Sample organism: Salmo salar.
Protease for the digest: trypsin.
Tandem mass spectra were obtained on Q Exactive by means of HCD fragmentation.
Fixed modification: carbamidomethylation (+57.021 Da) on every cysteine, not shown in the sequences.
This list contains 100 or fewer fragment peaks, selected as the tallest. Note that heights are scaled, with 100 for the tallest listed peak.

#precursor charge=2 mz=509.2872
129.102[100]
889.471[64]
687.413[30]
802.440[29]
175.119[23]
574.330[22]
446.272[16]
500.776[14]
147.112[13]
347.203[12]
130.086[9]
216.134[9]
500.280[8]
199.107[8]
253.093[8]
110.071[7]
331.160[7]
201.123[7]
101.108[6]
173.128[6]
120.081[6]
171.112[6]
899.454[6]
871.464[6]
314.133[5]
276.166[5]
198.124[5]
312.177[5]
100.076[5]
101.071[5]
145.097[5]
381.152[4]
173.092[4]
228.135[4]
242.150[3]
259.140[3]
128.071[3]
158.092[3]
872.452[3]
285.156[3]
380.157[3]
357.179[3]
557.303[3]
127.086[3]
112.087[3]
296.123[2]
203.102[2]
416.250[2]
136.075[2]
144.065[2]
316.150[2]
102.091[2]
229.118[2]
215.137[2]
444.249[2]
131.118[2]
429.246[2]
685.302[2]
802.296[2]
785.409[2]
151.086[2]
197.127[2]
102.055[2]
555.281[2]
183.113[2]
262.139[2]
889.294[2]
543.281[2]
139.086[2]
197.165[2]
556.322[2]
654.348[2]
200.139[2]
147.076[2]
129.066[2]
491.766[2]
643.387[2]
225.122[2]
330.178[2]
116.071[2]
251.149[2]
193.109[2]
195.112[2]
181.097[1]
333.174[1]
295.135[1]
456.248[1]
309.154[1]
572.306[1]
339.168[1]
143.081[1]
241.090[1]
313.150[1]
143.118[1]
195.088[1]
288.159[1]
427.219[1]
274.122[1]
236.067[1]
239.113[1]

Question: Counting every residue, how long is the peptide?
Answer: The peptide is 9 residues long.

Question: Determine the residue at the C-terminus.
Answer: R = arginine.

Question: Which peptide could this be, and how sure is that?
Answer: KSDLQVATR
Confidence in the match: near certain
Not ruled out: nothing close

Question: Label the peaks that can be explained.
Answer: immonium Q 101.071, a1 101.108, immonium R-NH3 112.087, VA-CO internal 143.118, AT-CO internal 145.097, y1-NH3 158.092, VA internal 171.112, AT internal 173.092, y1 175.119, b2-H2O 198.124, b2-NH3 199.107, QV-CO internal 200.139, DL-CO internal 201.123, b2 216.134, QV internal 228.135, DL internal 229.118, LQ internal 242.150, y2-NH3 259.140, y2 276.166, b3-H2O 313.150, b3-NH3 314.133, SDL internal 316.150, y3-NH3 330.178, b3 331.160, y3 347.203, DLQ internal 357.179, a4 416.250, b4-NH3 427.219, y4-NH3 429.246, b4 444.249, y4 446.272, DLQV internal 456.248, precursor-H2O^2+ 500.280, precursor-NH3^2+ 500.776, b5-NH3 555.281, y5-H2O 556.322, y5-NH3 557.303, b5 572.306, y5 574.330, b6-NH3 654.348, y6 687.413, y7-NH3 785.409, y7 802.440, y8-H2O 871.464, y8-NH3 872.452, y8 889.471

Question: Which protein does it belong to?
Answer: Alpha-2-antiplasmin isoform X1 (LOC106612935, A0A1S3T0F6), residues 214 to 222.

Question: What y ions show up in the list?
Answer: y1, y2, y3, y4, y5, y6, y7 and y8.

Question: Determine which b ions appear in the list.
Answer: b2, b3, b4 and b5.